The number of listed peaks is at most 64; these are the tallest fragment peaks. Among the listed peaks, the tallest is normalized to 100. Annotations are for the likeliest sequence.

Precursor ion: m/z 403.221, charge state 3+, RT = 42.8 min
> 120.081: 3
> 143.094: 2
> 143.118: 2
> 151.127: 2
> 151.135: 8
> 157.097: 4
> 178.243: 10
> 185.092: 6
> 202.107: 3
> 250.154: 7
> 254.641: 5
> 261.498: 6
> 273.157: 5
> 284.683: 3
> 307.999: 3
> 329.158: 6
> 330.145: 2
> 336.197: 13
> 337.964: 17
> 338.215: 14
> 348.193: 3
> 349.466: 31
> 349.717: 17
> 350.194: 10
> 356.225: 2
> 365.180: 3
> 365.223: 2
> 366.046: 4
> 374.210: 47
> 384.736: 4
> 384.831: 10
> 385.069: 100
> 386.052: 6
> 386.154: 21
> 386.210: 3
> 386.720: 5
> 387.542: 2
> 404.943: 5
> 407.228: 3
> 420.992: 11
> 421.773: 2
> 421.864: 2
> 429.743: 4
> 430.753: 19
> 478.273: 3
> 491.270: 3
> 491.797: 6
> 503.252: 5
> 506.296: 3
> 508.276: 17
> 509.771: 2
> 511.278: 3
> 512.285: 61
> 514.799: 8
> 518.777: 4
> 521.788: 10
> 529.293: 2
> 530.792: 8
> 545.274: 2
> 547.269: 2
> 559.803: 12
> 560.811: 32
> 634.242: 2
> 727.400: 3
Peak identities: 120.081 imm(F), 157.097 a2, 185.092 b2, 254.641 y4²⁺, 330.145 b3-H2O, 374.210 y9³⁺, 430.753 y7²⁺, 508.276 y4, 512.285 y8²⁺, 521.788 b9²⁺, 560.811 y9²⁺
Suggested sequence: SPYPRVKVDF 99%
Chemical formula: C57H86N14O15 | Calculated mass: 1206.6397 Da | Intensity explained: 33% | Cleavages seen: 5 of 9 | Taxon: Homo sapiens | Order taken from the database: P4-V6, K7-D9

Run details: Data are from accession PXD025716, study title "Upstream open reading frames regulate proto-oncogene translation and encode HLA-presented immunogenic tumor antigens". Material from Homo sapiens was analysed. Sample conditions: material: CD34-enriched hematopoietic progenitor cells from mobilized blood; clinical group: benign (no hematological malignancy); extract: HLA class I peptides (W6/32 immunoaffinity); method: nano-LC-MS/MS, Orbitrap Fusion Lumos, CID, positive. Sample preparation did not include digestion with a protease. Acquired with CID fragmentation.